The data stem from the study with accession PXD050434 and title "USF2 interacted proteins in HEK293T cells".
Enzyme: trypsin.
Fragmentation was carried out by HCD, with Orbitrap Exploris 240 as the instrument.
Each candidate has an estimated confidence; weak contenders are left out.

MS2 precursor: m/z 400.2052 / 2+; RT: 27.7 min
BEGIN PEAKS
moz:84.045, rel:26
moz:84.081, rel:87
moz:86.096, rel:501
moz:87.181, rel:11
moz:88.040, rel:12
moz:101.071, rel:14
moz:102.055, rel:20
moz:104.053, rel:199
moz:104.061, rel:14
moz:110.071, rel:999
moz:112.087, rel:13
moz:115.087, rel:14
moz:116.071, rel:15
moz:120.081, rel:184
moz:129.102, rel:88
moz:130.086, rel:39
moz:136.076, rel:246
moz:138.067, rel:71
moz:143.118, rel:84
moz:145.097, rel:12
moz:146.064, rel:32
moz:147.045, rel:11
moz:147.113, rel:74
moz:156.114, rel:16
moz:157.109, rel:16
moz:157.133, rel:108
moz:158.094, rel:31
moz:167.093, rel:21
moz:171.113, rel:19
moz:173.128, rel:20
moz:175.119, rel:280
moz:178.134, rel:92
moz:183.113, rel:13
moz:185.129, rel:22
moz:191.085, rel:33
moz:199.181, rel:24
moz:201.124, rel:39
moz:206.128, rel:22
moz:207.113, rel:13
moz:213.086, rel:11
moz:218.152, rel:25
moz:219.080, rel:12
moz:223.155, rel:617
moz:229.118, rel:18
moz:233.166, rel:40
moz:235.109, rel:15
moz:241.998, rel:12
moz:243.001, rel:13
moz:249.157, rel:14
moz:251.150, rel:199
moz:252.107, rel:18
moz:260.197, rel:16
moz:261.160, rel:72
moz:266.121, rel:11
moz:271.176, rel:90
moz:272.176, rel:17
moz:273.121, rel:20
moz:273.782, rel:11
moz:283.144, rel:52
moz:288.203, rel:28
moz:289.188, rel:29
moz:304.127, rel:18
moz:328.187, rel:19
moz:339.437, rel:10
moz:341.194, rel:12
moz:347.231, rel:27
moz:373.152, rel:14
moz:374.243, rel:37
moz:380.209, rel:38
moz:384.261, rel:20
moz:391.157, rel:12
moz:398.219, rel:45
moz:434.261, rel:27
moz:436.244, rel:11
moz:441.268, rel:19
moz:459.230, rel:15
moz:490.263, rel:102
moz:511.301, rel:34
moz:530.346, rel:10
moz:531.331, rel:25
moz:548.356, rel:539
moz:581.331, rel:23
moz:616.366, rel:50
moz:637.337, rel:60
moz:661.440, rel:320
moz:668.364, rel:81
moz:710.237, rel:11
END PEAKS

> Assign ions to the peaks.
147.113 y1; 260.197 y2; 347.231 y3; 434.261 y4; 581.331 y5; 668.364 y6; 219.080 b2; 129.102 y1-H2O; 130.086 y1-NH3; 191.085 a2; 84.081 K-NH3 immonium; 86.096 L/I immonium; 104.053 M immonium; 120.081 F immonium

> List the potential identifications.
MSFSSLK, probability 99%